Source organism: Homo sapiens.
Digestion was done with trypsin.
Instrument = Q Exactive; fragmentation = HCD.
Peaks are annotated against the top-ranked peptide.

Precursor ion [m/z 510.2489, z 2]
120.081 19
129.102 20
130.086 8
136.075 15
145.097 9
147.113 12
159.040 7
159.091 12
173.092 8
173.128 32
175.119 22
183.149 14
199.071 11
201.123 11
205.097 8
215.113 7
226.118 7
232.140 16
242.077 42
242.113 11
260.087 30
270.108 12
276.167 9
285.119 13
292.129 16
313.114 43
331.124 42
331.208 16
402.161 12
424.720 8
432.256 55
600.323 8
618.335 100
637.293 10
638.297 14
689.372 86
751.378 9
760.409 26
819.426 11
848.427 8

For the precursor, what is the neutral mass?
Using (m/z − 1.00728) × 2, the mass is 1018.483 Da.

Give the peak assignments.
618.335,y5+
689.372,y6+
432.256,y4+
313.114,b3-H2O+
331.124,b3+
242.077,b2-H2O+
173.128,TV-CO internal
260.087,b2+
760.409,y7+
175.119,y1+
232.140,y2+
331.208,y3+
159.091,Imm-W
402.161,b4+
201.123,TV internal
145.097,TA-CO internal
600.323,y5-H2O+
173.092,TA internal
159.040,b1+
215.113,y2-NH3+

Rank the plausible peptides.
[Carbamyl]-DTAAWTVGR
Assignment confidence: 90%

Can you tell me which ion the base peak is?
m/z 618.335, ion y5+, the last 5 residues (WTVGR), charge 1+.

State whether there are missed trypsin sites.
No site was missed.